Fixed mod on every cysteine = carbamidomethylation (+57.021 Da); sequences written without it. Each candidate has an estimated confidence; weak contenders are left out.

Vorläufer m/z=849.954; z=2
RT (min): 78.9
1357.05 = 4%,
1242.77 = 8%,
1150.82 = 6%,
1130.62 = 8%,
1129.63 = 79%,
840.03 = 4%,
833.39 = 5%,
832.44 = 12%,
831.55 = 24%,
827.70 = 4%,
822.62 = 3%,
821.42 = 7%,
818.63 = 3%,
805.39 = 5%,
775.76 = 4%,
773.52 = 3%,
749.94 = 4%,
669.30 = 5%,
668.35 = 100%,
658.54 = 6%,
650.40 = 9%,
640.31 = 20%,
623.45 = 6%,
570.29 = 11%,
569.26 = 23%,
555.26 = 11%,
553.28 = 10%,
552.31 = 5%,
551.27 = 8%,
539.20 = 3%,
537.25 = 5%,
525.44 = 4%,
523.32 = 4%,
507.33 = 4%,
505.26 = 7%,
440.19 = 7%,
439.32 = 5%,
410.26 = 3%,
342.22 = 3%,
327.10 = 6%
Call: LSAANLPSTADLEQLR
Conf.: 90%
PTMs: none
Molecular formula: C72H123N21O26
Monoisotopic mass: 1697.8948 Da
From protein: Uncharacterized protein (MXAN_5816, Q1D070)
Cleavage: one end was not made by the enzyme
Residues whose order the peaks leave open: L1-S2, A3-N5, P7-A10, L12-R16
Fragment matches: 1129.63: y10, 640.31: y5-18, 553.28: b6-17, 650.40: b7-17, 1130.62: y10 iso1, 1242.77: y11, 440.19: b5-17, 658.54: y5, 439.32: b5-18, 749.94: y14^2+, 773.52: y6

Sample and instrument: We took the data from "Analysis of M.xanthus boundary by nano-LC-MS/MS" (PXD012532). Sample origin: Myxococcus xanthus DK 1622. Sample conditions: strain: DK1622; material: colony cells from interaction zone; medium: CTT agar (1.5%); pairing: wild type with wild type (non-boundary); genotype: wild type. The protease here was trypsin. Fragmentation by CID; spectra measured on LTQ Orbitrap Velos. Fragment m/z values are accurate only to about 0.5.